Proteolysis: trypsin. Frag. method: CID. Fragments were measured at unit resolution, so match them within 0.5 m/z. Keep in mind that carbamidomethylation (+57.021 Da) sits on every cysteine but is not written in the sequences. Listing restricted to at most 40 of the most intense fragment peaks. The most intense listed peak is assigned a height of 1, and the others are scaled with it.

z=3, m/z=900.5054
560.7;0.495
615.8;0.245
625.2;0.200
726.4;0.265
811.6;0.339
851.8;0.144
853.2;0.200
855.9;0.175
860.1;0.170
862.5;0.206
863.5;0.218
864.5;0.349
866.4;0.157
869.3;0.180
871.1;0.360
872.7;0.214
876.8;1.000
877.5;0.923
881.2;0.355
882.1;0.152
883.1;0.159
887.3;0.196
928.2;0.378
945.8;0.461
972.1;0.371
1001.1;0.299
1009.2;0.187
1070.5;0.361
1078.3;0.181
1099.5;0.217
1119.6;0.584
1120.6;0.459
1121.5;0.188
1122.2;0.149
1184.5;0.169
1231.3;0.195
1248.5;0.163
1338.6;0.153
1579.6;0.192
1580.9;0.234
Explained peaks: 1119.6 = y10; 887.3 = y16++; 1001.1 = y18++; 1099.5 = y20++; 811.6 = b8; 1338.6 = b13; 726.4 = b14++; 1120.6 = y10 isotope
Proposed sequence: ISTSLPVLDLIDAIQPGSINYDLLK picked at isotope +1 (0.30); else ISTSLPVLDLIDAIQPGSIN(deam)YDLLK (0.25); else ISTSLPVLDLIDAIQ(deam)PGSINYDLLK (0.05)